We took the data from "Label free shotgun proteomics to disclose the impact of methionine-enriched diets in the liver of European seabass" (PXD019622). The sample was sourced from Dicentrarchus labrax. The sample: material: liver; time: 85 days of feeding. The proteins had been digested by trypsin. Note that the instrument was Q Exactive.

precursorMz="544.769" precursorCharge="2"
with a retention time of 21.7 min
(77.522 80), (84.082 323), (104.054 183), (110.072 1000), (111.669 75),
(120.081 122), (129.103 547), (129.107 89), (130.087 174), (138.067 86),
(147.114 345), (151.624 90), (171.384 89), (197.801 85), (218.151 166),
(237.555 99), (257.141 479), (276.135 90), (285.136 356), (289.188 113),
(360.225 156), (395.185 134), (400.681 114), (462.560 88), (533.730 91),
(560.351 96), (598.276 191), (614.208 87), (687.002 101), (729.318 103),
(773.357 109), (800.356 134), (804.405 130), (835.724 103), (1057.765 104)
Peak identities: 147.114 is y1 +K | 218.151 is y2 +A | 289.188 is y3 +A | 360.225 is y4 +A | 804.405 is y8 | 285.136 is b2 +HF | 598.276 is b5 +QNA | 729.318 is b6 +M | 800.356 is b7 +A | 400.681 is b7²⁺ | 129.103 is y1-H2O | 130.087 is y1-NH3 | 395.185 is b3-H2O | 257.141 is a2 | 276.135 is internal FQ | 84.082 is imm(K-NH3) | 104.054 is imm(M) | 110.072 is imm(H) | 120.081 is imm(F)
Ranked matches:
* HFQNAMAAAK | confident, 99%
Modified residues: none
Monoisotopic mass: 1087.5233 Da
Matched intensity: 77%
Backbone bonds with an ion: 6 of 9
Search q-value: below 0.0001
From protein: Cystathionine gamma-lyase (cth, A0A8C4GTD9)